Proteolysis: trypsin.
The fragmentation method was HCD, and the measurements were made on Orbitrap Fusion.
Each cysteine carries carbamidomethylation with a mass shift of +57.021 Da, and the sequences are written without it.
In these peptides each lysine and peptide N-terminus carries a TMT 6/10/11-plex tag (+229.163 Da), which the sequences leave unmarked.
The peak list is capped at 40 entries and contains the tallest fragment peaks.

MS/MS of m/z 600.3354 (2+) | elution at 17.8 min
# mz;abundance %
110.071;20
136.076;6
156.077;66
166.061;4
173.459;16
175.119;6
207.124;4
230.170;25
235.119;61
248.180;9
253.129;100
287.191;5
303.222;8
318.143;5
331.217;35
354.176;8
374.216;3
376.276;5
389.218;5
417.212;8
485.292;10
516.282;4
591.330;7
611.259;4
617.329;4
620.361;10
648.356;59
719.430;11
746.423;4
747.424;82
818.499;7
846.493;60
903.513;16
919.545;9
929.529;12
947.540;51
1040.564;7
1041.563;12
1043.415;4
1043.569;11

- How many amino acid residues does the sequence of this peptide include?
  Number of residues: 9.

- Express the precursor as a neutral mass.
  Mass (neutral) 1198.656 Da, computed as (m/z − 1.00728) × 2.

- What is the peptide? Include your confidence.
  1. TPGYVVTPH: very high

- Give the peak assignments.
  110.071 Imm-H; 136.076 Imm-Y; 156.077 y(1); 230.170 whole tag; 235.119 y(2)-H2O; 253.129 y(2); 303.222 a(1); 318.143 internal-PGY; 331.217 b(1); 354.176 y(3); 417.212 internal-PGYV; 485.292 b(3); 516.282 internal-PGYVV; 591.330 prec-H2O^2; 617.329 internal-PGYVVT; 620.361 a(4); 648.356 b(4); 719.430 a(5); 747.424 b(5); 818.499 a(6); 846.493 b(6); 919.545 a(7); 929.529 b(7)-H2O; 947.540 b(7)

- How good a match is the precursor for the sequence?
  The m/z calculates to 600.3347, so the error is +1.1 ppm.

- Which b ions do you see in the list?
  b1, b3, b4, b5, b6 and b7.